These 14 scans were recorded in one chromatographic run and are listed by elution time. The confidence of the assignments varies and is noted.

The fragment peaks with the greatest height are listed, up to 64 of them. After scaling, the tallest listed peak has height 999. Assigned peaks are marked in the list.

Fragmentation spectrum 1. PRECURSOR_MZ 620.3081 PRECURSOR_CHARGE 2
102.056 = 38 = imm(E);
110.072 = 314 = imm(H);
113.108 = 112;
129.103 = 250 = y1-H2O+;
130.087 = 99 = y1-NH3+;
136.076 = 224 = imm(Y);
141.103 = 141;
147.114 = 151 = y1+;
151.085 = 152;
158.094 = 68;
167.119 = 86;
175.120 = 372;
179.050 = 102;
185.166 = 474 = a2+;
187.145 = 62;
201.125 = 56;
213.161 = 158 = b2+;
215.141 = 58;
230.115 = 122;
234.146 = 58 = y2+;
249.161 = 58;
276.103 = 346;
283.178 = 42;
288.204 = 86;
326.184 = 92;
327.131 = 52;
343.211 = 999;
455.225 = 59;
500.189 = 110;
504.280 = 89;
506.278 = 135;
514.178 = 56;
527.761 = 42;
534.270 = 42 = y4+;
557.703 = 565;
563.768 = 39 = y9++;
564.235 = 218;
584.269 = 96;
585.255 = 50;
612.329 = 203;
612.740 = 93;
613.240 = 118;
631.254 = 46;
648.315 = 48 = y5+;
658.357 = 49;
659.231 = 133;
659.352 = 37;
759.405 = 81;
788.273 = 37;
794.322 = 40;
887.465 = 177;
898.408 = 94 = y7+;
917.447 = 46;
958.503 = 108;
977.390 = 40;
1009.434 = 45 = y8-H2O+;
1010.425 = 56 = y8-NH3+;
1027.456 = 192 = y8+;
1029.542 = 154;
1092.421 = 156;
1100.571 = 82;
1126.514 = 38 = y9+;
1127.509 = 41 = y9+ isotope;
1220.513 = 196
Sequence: IVESYNHYSK
Confidence: probable
Runners-up: n/a
Calculated monoisotopic mass: 1238.5932 Da; Precursor mass error: +6.8 ppm; Explained intensity: 28%; Organism: Candida albicans

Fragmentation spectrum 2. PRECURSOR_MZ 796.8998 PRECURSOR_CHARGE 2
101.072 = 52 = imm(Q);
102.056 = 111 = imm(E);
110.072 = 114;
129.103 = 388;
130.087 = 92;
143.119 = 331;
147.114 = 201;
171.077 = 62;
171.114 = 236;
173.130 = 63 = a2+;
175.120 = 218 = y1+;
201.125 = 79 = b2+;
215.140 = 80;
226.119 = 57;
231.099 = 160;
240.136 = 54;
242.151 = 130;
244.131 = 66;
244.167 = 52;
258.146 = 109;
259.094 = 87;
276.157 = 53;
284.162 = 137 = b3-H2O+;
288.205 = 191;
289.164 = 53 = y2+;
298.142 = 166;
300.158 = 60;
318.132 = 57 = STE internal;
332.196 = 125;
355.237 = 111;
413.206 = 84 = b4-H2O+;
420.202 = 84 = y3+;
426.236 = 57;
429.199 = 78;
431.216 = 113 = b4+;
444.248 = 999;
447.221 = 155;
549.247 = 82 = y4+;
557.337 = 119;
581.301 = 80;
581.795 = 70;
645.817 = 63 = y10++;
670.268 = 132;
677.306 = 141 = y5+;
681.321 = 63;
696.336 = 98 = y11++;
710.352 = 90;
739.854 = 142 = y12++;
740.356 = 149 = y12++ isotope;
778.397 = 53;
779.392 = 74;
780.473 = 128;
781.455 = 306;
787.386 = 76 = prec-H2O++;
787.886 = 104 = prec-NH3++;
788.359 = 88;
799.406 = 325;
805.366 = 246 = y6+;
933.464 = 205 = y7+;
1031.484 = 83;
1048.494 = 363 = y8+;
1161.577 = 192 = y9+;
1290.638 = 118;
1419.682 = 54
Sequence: LSTELDKQQEMNR picked at isotope +1
Confidence: confident
Runners-up: n/a
Calculated monoisotopic mass: 1590.7672 Da; Explained intensity: 33%; Organism: Candida albicans

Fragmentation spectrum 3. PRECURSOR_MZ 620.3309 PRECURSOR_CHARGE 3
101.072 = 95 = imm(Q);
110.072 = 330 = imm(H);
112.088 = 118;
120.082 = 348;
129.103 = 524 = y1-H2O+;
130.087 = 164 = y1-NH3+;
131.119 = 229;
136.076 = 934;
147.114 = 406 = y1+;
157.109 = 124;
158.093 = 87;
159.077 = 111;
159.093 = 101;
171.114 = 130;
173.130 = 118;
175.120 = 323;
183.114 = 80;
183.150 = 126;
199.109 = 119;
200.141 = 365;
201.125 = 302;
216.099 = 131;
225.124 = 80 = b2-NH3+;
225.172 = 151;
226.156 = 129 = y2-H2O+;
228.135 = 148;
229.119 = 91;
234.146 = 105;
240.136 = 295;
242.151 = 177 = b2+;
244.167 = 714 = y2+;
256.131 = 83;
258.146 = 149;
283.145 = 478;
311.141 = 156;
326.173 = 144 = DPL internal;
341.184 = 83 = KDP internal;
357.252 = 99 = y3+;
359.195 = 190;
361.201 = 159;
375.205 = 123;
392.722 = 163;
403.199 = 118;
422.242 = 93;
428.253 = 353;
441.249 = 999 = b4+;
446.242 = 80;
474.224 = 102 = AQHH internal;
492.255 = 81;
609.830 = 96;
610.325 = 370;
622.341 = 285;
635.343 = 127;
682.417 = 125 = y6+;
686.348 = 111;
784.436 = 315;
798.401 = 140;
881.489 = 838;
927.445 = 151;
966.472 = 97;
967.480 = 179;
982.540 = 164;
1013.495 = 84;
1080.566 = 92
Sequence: LQAQHHSMKDPLDIPK picked at isotope +1
Confidence: probable
Runners-up: n/a
Calculated monoisotopic mass: 1856.9567 Da; Explained intensity: 30%; Organism: Candida albicans

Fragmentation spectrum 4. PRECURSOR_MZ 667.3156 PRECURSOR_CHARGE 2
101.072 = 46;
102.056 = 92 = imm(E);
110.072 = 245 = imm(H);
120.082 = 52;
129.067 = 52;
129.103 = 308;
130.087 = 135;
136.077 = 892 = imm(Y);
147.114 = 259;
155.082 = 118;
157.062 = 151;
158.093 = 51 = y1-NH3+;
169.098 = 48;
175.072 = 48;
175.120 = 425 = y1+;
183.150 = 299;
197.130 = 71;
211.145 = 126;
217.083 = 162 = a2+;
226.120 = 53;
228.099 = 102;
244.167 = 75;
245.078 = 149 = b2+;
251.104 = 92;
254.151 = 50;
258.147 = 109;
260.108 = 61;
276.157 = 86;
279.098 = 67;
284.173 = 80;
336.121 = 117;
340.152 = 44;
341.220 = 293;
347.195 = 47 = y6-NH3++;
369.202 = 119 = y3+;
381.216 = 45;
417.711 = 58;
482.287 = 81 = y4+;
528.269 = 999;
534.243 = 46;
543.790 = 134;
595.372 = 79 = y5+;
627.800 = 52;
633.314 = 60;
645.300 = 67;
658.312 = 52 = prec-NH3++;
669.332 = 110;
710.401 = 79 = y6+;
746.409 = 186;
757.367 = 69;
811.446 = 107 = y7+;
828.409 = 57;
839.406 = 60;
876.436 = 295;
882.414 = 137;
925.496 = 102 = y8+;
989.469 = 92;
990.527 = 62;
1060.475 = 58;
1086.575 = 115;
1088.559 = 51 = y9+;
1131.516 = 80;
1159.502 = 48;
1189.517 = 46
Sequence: DEYNTDIIGHR picked at isotope +1
Confidence: confident
Runners-up: n/a
Calculated monoisotopic mass: 1331.6106 Da; Explained intensity: 32%; Organism: Candida albicans

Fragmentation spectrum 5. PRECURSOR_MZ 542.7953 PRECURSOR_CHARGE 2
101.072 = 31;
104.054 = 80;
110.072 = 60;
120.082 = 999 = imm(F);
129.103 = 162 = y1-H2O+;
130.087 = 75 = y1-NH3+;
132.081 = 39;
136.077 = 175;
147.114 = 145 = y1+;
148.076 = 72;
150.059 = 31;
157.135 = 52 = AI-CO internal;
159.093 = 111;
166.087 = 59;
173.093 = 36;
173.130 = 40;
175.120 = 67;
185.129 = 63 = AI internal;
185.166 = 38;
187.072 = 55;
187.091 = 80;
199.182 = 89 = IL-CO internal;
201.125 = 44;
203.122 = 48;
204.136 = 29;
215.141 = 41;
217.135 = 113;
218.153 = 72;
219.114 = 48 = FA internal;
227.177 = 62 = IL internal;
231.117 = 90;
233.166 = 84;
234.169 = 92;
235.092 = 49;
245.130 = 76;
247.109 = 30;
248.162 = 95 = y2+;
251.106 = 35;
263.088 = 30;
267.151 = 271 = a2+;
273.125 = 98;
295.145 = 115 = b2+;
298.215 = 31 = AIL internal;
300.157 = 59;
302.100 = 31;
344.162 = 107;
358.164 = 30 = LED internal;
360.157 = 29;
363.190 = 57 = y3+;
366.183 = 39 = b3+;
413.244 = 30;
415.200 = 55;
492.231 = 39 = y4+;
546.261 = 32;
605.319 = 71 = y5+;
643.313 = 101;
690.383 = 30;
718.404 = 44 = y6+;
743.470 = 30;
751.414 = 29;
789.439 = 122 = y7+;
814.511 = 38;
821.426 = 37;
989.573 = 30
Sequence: FFAILEDTK picked at isotope +1
Confidence: confident
Runners-up: n/a
Calculated monoisotopic mass: 1082.5648 Da; Explained intensity: 51%; Organism: Candida albicans

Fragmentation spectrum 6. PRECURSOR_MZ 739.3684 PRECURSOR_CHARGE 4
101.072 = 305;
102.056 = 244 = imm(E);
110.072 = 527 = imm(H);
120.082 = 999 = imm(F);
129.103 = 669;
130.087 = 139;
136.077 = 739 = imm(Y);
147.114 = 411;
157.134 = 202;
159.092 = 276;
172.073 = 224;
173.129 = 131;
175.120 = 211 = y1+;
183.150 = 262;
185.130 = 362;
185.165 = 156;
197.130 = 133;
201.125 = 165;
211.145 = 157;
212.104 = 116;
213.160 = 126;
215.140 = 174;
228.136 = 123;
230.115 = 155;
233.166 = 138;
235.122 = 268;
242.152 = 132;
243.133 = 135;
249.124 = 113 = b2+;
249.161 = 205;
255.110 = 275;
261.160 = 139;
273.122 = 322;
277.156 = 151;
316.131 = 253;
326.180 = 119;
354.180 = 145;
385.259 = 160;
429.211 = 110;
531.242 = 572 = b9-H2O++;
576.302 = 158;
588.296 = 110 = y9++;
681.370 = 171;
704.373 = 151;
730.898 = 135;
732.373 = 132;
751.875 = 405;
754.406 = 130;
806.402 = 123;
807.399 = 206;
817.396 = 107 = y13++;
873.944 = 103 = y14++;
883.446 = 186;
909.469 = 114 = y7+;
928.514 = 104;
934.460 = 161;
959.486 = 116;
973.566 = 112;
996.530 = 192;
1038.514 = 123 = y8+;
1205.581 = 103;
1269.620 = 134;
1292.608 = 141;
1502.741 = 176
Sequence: FTDKEIDETKLEESIHEEYLESIR picked at isotope +1
Confidence: probable
Runners-up: n/a
Calculated monoisotopic mass: 2952.4240 Da; Explained intensity: 29%; Organism: Candida albicans

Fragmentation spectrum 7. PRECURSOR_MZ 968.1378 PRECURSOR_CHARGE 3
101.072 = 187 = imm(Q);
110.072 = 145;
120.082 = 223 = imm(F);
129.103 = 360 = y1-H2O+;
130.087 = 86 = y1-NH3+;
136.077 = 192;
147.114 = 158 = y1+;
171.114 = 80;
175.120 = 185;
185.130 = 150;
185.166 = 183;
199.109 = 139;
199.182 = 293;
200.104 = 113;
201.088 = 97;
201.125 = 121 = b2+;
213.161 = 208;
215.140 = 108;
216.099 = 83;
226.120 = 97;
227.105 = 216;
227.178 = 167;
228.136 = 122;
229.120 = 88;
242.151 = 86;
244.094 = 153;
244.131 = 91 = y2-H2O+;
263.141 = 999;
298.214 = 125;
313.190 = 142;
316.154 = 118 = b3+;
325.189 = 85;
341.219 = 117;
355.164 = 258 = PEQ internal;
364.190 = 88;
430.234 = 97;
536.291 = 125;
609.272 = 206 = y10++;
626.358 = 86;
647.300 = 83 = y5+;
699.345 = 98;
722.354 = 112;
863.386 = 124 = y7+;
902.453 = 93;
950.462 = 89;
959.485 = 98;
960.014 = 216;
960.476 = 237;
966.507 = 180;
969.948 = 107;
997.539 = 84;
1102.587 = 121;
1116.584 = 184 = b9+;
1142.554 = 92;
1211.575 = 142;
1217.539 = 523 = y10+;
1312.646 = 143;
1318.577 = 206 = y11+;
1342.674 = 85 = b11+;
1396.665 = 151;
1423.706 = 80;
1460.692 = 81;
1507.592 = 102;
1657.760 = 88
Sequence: LSDLKPWEFPEQITPEQSEQEQDK picked at isotope +1
Confidence: probable
Runners-up: n/a
Calculated monoisotopic mass: 2900.3716 Da; Explained intensity: 30%; Organism: Candida albicans

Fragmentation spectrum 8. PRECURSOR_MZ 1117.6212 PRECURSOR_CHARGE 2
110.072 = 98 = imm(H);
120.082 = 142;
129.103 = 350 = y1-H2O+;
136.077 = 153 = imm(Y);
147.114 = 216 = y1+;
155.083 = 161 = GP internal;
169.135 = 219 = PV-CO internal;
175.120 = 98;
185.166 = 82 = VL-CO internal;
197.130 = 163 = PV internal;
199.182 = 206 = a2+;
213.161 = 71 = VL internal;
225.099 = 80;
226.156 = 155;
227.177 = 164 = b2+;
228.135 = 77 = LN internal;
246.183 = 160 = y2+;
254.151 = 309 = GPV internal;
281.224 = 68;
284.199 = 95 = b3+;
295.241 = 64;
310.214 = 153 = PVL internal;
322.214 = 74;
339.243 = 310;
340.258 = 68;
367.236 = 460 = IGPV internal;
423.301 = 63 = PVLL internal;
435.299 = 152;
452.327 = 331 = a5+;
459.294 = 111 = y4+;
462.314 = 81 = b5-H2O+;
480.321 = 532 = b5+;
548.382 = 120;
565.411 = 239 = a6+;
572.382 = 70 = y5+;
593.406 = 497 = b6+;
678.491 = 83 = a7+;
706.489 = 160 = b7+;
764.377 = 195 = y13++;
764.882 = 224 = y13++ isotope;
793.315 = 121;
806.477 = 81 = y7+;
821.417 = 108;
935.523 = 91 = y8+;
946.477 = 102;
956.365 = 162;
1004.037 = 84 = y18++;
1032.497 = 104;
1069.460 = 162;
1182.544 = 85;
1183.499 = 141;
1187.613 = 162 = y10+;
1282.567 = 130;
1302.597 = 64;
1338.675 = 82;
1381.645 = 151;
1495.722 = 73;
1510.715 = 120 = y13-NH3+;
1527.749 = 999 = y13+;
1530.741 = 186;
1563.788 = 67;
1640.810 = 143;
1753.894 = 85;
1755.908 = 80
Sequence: LIGPVLLPQDHDEAYLNVVK picked at isotope +1
Confidence: confident
Runners-up: n/a
Calculated monoisotopic mass: 2232.2154 Da; Explained intensity: 68%; Organism: Candida albicans

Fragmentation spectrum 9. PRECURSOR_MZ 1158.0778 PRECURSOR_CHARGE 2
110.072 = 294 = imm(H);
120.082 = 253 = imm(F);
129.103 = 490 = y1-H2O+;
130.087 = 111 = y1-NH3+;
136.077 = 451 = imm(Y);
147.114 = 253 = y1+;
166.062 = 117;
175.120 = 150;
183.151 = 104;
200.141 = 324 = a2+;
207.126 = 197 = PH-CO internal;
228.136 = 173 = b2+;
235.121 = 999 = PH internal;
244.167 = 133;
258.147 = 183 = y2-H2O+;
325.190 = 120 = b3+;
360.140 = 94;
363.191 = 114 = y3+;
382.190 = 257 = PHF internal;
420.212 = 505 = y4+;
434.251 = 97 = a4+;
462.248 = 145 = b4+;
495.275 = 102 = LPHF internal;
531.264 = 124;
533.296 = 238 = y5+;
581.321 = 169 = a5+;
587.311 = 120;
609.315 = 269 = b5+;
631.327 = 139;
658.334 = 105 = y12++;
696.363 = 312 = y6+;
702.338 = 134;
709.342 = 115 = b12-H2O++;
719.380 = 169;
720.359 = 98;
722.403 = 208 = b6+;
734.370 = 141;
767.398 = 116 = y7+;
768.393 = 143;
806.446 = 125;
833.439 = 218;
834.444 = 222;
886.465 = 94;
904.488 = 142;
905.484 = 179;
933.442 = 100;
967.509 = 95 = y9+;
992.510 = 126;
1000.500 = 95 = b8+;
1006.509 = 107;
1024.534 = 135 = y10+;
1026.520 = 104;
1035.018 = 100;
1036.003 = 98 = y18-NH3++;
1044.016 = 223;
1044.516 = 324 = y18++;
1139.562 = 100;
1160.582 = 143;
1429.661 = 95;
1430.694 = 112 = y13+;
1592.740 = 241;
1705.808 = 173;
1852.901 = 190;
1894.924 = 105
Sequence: NLPHFIYN[Deamidated]YQGSLAYIGSEK
Confidence: confident
Runners-up: n/a
Calculated monoisotopic mass: 2314.1270 Da; Precursor mass error: +6.1 ppm; Explained intensity: 63%; Organism: Candida albicans

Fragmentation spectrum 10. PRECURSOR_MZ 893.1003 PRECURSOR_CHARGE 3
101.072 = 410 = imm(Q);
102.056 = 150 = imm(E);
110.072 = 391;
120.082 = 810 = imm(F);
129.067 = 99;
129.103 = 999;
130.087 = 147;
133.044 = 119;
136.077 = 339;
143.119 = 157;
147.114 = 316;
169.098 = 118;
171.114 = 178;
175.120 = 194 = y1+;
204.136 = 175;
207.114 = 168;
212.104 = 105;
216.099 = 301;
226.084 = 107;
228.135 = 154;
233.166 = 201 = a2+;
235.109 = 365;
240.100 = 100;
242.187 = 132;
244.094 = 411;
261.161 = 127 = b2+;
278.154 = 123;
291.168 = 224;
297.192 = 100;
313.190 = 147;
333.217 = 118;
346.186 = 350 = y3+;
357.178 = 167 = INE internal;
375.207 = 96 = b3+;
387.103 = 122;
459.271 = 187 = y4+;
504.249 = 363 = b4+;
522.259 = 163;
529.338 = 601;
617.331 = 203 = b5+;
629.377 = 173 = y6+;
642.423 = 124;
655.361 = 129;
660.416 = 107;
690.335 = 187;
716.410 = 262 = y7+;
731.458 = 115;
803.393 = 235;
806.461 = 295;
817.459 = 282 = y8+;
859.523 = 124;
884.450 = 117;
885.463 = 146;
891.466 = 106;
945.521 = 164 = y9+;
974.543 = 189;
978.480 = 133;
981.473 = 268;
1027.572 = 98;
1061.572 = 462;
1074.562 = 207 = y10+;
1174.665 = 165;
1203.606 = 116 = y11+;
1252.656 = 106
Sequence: FINEIINEENEQEEQTSGLLGNR picked at isotope +1
Confidence: likely
Runners-up: FINEIINEEN[Deamidated]EQEEQTSGLLGNR [unlikely]; FINEIIN[Deamidated]EENEQEEQTSGLLGNR [unlikely]
The extra dalton could be deamidation or an isotope peak.
Organism: Candida albicans

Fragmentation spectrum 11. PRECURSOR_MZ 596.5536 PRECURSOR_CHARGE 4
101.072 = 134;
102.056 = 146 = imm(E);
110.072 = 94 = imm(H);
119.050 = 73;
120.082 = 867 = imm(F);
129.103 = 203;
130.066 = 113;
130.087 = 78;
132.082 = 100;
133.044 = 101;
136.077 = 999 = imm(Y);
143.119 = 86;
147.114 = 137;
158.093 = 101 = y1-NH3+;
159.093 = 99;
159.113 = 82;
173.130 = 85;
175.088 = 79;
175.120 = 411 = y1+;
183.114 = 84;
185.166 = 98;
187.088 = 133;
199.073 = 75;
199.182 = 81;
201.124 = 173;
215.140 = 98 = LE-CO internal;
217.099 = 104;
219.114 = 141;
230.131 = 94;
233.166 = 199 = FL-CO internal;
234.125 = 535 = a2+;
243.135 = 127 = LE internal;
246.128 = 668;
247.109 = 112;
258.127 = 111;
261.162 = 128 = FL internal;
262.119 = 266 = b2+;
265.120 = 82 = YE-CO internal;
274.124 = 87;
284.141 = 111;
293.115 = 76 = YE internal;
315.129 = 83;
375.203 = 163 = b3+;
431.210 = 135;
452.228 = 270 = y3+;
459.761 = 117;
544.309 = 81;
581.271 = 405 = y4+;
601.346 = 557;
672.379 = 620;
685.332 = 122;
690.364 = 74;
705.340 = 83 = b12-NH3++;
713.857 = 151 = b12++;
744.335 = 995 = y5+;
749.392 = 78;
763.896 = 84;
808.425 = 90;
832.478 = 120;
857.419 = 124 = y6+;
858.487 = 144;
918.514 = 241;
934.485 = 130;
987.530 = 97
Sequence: NFLEELKEHTANVLYENYR picked at isotope +1
Confidence: probable
Runners-up: n/a
Calculated monoisotopic mass: 2381.1652 Da; Explained intensity: 50%; Organism: Candida albicans

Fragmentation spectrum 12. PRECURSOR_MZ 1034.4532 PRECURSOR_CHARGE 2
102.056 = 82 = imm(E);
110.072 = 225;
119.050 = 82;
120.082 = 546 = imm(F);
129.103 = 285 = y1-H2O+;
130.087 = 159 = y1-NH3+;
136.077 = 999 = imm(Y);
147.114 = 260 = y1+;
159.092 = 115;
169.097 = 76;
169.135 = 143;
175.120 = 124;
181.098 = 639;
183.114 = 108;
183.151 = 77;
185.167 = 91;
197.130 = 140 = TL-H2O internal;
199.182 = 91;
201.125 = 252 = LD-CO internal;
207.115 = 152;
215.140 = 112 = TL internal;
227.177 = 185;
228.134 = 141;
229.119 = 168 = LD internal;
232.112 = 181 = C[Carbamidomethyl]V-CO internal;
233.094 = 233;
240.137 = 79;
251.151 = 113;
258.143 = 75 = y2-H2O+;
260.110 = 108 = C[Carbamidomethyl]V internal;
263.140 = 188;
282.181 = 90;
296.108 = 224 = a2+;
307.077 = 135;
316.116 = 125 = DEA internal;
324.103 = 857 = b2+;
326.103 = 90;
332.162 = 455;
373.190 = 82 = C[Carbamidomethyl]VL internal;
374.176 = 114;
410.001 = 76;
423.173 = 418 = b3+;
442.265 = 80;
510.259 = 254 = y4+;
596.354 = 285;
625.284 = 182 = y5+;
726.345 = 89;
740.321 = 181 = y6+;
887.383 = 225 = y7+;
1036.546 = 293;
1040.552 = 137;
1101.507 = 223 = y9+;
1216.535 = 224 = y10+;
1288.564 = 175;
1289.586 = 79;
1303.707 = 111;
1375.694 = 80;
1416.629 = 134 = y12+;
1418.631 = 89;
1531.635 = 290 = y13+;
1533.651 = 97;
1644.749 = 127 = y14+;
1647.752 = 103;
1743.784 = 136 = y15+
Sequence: YC[Carbamidomethyl]VLDEADTLFDDSFEK picked at isotope +1
Confidence: confident
Runners-up: n/a
Calculated monoisotopic mass: 2065.8827 Da; Explained intensity: 56%; Organism: Candida albicans

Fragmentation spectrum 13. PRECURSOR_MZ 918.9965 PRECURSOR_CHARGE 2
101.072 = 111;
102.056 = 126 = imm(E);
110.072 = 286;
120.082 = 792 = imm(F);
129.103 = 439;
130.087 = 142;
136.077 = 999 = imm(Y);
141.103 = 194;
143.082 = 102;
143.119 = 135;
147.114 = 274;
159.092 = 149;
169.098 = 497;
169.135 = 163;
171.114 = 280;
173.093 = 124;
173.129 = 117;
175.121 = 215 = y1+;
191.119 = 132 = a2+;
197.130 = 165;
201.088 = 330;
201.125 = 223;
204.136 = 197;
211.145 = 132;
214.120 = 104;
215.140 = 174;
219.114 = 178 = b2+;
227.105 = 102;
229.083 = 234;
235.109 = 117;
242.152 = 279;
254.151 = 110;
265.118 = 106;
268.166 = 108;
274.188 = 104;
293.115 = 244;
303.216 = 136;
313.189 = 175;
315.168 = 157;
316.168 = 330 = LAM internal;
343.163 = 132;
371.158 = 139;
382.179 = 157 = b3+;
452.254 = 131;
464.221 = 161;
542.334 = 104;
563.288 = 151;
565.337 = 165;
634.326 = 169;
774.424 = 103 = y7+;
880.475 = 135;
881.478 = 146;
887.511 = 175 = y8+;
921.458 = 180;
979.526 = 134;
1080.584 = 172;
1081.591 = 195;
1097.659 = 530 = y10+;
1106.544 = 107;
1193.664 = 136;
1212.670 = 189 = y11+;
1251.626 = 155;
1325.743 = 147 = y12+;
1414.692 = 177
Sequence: FAYEIDPILAVNLAMR picked at isotope +1
Confidence: confident
Runners-up: n/a
Calculated monoisotopic mass: 1834.9651 Da; Explained intensity: 31%; Organism: Candida albicans

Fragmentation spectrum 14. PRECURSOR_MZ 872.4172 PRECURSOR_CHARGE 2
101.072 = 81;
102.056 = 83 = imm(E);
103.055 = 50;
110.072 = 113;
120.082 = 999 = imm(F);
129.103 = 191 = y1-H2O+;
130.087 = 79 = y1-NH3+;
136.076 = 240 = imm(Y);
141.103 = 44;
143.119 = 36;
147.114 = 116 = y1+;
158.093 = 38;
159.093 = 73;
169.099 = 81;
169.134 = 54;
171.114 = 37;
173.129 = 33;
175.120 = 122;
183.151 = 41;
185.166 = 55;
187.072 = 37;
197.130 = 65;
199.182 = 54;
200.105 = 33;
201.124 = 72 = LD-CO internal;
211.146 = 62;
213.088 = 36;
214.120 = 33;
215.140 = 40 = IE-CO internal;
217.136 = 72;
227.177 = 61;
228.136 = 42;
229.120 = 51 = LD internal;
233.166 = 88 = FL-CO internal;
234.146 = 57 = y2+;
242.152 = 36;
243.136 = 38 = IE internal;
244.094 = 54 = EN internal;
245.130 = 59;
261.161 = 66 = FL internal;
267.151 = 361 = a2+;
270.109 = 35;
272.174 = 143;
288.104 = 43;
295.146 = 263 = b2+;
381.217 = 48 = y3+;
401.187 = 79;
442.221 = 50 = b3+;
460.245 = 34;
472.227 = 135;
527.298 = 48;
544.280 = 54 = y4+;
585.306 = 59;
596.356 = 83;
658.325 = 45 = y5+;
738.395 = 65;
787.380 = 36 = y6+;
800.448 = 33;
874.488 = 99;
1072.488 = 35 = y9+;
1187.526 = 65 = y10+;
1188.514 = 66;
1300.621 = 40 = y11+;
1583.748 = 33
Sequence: FFFLDGDIENYFSK picked at isotope +2
Confidence: confident
Runners-up: n/a
Calculated monoisotopic mass: 1740.8035 Da; Explained intensity: 57%; Organism: Candida albicans

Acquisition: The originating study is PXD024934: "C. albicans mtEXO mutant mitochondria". The sample derives from Candida albicans. Recorded for this sample: material: isolated mitochondria; extract: FASP trypsin digest. Proteolysis: trypsin. Fragmentation: HCD; instrument: LTQ Orbitrap Elite.